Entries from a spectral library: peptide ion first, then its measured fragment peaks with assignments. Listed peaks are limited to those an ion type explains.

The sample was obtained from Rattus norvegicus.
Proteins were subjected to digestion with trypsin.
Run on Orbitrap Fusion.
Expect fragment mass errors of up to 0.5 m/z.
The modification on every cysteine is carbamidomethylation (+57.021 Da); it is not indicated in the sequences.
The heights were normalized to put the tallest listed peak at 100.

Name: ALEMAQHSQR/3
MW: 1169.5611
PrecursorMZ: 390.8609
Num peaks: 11
157.04 100 a2 or y1-H2O
167.10 68 b2-H2O
175.13 47 y1
185.09 53 b2
303.14 17 y2
510.24 8 y4-NH3
527.27 38 y4
528.22 9 y4 13C
655.28 13 y5
726.41 28 y6
727.39 5 y6 13C
Confidence: very high, 99%